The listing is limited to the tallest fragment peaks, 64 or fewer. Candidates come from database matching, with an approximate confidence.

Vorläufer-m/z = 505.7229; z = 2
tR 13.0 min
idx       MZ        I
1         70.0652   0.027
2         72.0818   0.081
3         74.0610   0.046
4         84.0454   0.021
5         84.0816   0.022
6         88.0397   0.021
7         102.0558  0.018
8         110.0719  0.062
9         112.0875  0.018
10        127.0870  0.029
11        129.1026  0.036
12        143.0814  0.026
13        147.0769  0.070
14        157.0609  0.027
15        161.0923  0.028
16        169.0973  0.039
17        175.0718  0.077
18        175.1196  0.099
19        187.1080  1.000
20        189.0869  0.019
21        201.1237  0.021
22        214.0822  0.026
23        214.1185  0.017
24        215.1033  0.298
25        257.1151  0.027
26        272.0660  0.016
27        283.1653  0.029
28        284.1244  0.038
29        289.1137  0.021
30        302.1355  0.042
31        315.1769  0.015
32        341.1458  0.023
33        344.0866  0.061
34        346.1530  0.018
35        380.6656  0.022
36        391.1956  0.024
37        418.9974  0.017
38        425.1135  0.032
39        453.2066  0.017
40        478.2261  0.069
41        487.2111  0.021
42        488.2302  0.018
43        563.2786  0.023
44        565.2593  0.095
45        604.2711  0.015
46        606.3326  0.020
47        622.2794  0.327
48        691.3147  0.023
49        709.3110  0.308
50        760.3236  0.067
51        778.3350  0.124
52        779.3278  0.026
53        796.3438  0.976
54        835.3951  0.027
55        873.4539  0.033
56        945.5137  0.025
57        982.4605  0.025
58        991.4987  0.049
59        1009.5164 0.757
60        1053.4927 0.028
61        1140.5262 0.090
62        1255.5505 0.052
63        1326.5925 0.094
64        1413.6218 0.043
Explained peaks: 72.0818 (imm(V)), 84.0454 (imm(E-H2O)), 88.0397 (a1+), 102.0558 (imm(E)), 112.0875 (imm(R-NH3)), 147.0769 (internal SS-CO), 157.0609 (internal SS-H2O), 175.0718 (internal SS), 175.1196 (y1+), 187.1080 (a2+), 215.1033 (b2+), 284.1244 (b3-H2O+), 302.1355 (b3+), 346.1530 (y7-H2O++), 391.1956 (y3+), 478.2261 (y4+), 565.2593 (y5+), 604.2711 (y6-H2O+), 622.2794 (y6+), 709.3110 (y7+), 778.3350 (y8-H2O+), 779.3278 (y8-NH3+), 796.3438 (y8+)
Assignment: DVSSGSSSER (confidence 0.99)
PTMs: none
Chemical formula: C37H63N13O20
Monoisotopic mass: 1009.4312 Da
Precursor error: +0.0 ppm
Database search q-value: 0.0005
Taxon: Homo sapiens
Neutral mass: 1009.431 Da

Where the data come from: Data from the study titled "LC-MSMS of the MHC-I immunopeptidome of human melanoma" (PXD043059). The sample under study is from Homo sapiens. There was no protease digestion in this experiment. MS/MS acquired on orbitrap.